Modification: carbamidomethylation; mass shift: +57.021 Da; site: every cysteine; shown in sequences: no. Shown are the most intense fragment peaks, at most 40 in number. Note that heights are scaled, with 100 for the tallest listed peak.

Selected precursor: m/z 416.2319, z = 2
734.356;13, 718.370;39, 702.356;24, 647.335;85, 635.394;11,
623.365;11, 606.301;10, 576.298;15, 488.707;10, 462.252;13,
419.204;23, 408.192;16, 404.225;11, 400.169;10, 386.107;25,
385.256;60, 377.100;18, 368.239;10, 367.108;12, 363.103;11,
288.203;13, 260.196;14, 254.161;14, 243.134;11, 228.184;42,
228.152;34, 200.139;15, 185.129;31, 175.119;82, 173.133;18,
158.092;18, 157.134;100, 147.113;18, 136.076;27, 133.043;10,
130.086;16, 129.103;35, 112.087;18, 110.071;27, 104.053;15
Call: LAANSDLK, 0.99
Chemical formula: C35H62N10O13; Calculated monoisotopic mass: 830.4498 Da; Bond coverage: 6 of 7; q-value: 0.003; Observed mass: 830.449 Da; Residues whose order the peaks leave open: S5-D6
Ions assigned:
129.103: y1-H2O
130.086: y1-NH3
147.113: y1
157.134: a2
185.129: b2
260.196: y2
462.252: y4
576.298: y5
647.335: y6
718.370: y7

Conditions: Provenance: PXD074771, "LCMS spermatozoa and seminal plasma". Sampled organism(s): Equus caballus. Ejaculates separated into seminal plasma and sperm pellet; proteins digested and analysed by Vanquish nanoLC with Orbitrap Exploris 240 in DDA mode; Sequest HT search against horse UniProt proteome, 1% FDR. Proteins were digested with trypsin. Method used for fragmentation: HCD.